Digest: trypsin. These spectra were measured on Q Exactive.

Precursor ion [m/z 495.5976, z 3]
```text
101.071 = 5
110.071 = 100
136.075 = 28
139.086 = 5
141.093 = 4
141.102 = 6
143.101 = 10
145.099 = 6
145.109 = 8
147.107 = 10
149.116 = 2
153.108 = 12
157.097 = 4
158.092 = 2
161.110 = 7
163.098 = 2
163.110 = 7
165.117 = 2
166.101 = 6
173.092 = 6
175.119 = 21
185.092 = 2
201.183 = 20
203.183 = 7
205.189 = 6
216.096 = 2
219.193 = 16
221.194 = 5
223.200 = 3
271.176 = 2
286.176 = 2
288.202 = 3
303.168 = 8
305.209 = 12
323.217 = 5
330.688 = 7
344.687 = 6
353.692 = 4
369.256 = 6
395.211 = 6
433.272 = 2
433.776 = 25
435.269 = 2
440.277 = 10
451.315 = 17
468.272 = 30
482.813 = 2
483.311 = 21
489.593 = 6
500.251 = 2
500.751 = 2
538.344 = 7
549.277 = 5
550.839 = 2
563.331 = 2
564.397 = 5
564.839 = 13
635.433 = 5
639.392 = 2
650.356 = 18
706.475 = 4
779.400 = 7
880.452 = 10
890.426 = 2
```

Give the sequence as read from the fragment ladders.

A neutral mass of 1483.771 Da follows from the precursor at m/z 495.5976 with charge 3+.

y series, reading in from the C-terminus, initial value water plus a proton (19.018):
y1 175.119: +156.101 = R
y2 288.202: +113.083 = L/I
y3 435.269: +147.067 = F
y4 563.331: +128.062 = Q
y5 650.356: +87.025 = S
y6 779.400: +129.044 = E
y7 880.452: +101.052 = T
Last y ion to MH+: 604.33 = a gap that fits H + Y, or N + W, after taking off the terminal +304.21 (order open)

Putting the steps together: [604.33 Da]TESQFLR. This is not a full sequence. Each L may be isoleucine.

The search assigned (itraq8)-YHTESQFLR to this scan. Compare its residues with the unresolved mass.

604.33 Da is (itraq8)-YH, whose residues add up to 604.328.
Its calculated mass is 1483.773 Da, and the precursor gives 1483.771.

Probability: 0.99
Peak identities: 175.119 (y(1)) | 288.202 (y(2)) | 435.269 (y(3)) | 563.331 (y(4)) | 650.356 (y(5)) | 779.400 (y(6)) | 880.452 (y(7)) | 468.272 (b(1)) | 303.168 (b(2) 2+) | 353.692 (b(3) 2+) | 158.092 (y(1)-NH3) | 271.176 (y(2)-NH3) | 500.251 (y(8)-H2O 2+) | 500.751 (y(8)-NH3 2+) | 344.687 (b(3)-H2O 2+) | 440.277 (a(1)) | 489.593 (precursor-H2O 3+) | 216.096 (SQ internal) | 101.071 (immonium Q) | 110.071 (immonium H) | 136.075 (immonium Y) | 305.209 (cleaved tag)